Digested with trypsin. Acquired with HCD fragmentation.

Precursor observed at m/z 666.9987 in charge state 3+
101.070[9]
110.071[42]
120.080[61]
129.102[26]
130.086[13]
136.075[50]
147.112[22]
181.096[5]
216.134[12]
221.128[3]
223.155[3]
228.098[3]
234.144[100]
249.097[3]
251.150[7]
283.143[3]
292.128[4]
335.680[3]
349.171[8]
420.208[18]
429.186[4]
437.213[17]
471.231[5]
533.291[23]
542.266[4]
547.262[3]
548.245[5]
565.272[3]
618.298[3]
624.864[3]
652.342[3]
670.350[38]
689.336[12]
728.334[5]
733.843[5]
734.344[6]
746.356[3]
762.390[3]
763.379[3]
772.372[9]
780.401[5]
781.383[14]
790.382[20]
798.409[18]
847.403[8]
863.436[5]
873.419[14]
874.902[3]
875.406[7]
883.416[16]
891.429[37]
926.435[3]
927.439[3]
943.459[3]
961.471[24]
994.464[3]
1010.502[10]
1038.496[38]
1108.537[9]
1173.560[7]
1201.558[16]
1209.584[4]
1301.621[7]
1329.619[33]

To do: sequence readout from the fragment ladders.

The precursor at m/z 666.9987 with charge 3+ has a neutral mass of 1997.974 Da.

From a start of water plus a proton (19.018), the y ions read from the C-terminal end:
y1 147.112: +128.094 = K
y2 234.144: +87.032 = S
y3 349.171: +115.027 = D
y4 420.208: +71.037 = A
y5 533.291: +113.083 = L/I
y6 670.350: +137.059 = H
y7 798.409: +128.059 = Q
y8 961.471: +163.062 = Y
y9 1108.537: +147.066 = F
y10 1209.584: +101.047 = T
What remains between the final y ion and the whole peptide (MH+)? 789.40 = unidentified residues

b ladder, starting at 1.007 for a proton, read from the N-terminus:
b ion 228.098: +227.091 = unidentified residues
b ion 471.231: +243.133 = maybe D + K, or R + S; order not shown
b ion 618.298: +147.067 = F
b ion 689.336: +71.038 = A
b ion 790.382: +101.046 = T
b ion 891.429: +101.047 = T
b ion 1038.496: +147.067 = F
b ion 1201.558: +163.062 = Y
b ion 1329.619: +128.061 = Q

Combined: (227.091 Da)(243.133 Da)FATTFYQHLADSK. These steps give only the mass of each gap. Read L as L or I.

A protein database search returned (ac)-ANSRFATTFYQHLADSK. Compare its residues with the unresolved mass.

- (ac)-AN: calculated 227.091, observed 227.091
- SR: calculated 243.133, observed 243.133
Its calculated mass is 1997.960 Da, and the precursor gives 1997.974.

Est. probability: 99%
Fragment assignments: 101.07: immonium Q, 110.07: immonium H, 120.08: immonium F, 129.10: y1-H2O, 130.09: y1-NH3, 136.08: immonium Y, 147.11: y1, 216.13: y2-H2O, 223.16: int(HL-CO), 228.10: b2, 234.14: y2, 251.15: int(HL), 292.13: int(YQ), 335.68: y6^2, 349.17: y3, 420.21: y4, 429.19: int(YQH), 437.21: b8-H2O^2, 471.23: b4, 533.29: y5, 618.30: b5, 652.34: y6-H2O, 670.35: y6, 689.34: b6, 733.84: b12^2, 734.34: b12^2 M+1, 762.39: a7, 772.37: b7-H2O, 780.40: y7-H2O, 781.38: y7-NH3, 790.38: b7, 798.41: y7, 863.44: a8, 873.42: b8-H2O, 874.90: b15-NH3^2, 883.42: b15^2, 891.43: b8, 943.46: y16^2, 961.47: y8, 1010.50: a9, 1038.50: b9, 1108.54: y9, 1173.56: a10, 1201.56: b10, 1209.58: y10, 1301.62: a11, 1329.62: b11